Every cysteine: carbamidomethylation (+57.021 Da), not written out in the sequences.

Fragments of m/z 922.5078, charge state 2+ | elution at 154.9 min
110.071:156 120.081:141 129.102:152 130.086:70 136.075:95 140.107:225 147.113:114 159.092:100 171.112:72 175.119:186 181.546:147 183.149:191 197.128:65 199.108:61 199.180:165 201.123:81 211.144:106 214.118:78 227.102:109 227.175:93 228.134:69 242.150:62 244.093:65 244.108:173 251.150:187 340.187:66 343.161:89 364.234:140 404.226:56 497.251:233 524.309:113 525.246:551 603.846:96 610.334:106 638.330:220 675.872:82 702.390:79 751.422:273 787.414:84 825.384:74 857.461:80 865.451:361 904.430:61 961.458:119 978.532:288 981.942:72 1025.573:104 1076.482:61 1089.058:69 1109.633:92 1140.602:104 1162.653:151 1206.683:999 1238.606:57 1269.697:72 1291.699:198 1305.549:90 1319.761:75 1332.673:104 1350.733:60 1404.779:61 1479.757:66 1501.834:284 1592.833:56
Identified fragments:
ion	m/z
y1 +R	175.119
y3 +TQ	404.226
y5 +NK(+56.03)	702.390
y6 +Y	865.451
y7 +I	978.532
y8 +K(+56.03)	1162.653
y9 +E	1291.699
y10 +I	1404.779
y11 +P	1501.834
y11++	751.422
b2 +WG	244.108
int PIE	340.187
int PIEK(+56.03)	524.309
imm Y	136.075
imm W	159.092
Plausible peptides:
* WGVPIEK(+56.03)IYNK(+56.03)TQR (fairly confident, 90%)
Modifications: propionylation on K7 and propionylation on K11
Monoisotopic mass: 1842.9992 Da
Precursor mass error: +1.0 ppm
Intensity explained: 28%
Cleavages seen: 10 of 13
From protein: DNA topoisomerase 1 (TOP1, P11387)
Position in protein: 736-749
Protein's organism: Homo sapiens
Stretches of unproven order: W1-G2, N10-K11, T12-Q13

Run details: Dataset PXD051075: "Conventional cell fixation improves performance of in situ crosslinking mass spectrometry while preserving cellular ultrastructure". The study's record names Escherichia coli and Homo sapiens. Experimental condition: strain: A549; material: cells; treatment: 4% formaldehyde fixation; dose: 1 mM labeling reagent; time: 30 min labeling; medium: Ham's F-12K with 10% FBS. Digestion protease: trypsin. Acquisition: HCD on Orbitrap Eclipse.